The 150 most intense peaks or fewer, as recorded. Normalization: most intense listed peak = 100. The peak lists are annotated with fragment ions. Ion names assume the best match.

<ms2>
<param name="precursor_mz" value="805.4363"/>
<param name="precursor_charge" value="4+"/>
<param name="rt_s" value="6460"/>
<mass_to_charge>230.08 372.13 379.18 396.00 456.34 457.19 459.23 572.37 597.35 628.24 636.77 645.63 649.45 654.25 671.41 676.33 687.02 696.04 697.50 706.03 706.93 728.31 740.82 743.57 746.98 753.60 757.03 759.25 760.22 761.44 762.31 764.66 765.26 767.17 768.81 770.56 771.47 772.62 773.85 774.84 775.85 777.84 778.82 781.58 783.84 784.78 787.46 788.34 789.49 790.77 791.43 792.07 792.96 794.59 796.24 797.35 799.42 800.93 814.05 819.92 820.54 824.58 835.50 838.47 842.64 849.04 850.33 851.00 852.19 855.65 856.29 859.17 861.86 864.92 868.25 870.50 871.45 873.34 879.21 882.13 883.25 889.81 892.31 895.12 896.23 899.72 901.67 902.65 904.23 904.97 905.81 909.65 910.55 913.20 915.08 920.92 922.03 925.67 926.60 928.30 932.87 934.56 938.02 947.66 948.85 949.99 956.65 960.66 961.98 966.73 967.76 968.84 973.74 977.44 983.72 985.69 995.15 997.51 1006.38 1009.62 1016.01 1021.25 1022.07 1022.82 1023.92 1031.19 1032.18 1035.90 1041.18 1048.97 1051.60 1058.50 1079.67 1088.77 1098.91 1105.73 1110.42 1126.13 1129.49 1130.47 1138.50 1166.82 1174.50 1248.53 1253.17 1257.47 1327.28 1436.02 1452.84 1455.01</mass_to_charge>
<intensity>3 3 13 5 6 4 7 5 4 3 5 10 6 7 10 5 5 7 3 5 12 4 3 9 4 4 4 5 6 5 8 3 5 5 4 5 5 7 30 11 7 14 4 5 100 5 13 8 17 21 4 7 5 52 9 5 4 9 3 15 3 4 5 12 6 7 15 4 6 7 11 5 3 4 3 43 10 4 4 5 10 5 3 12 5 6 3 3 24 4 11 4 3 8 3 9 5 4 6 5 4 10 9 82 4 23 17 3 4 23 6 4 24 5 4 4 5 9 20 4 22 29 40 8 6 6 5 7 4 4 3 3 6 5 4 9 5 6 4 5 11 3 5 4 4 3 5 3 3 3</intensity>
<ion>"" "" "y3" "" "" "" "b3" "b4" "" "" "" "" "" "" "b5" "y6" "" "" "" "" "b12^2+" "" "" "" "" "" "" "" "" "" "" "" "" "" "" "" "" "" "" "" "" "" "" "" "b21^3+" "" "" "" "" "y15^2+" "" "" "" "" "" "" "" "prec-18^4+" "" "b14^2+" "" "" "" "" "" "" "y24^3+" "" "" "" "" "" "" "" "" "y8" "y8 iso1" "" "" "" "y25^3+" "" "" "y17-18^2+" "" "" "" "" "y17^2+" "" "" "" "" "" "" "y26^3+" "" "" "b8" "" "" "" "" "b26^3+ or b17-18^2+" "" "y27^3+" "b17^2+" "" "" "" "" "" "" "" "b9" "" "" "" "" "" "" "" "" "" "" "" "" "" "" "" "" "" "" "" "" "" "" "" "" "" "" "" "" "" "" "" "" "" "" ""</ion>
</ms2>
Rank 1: (tmt)-AASIVLAAGWSRPETATPPSRPPPAEGFR (confidence 0.99)
Calculated monoisotopic mass: 3217.7199 Da | Matched intensity: 33% | Source protein: Acyl-coenzyme A diphosphatase NUDT19 (NUDT19, A8MXV4) | Neutral mass: 3217.716 Da | Residues the ladder does not order: A1-A2, L6-A8, W10-R12, P13-E14, T15-T17, P18-R21, P24-E26, G27-R29

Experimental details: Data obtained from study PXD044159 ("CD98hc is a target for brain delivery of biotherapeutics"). Sample: Homo sapiens. Digestion enzyme: trypsin. Measured on Orbitrap Fusion (CID). Fragment m/z values are accurate only to about 0.5.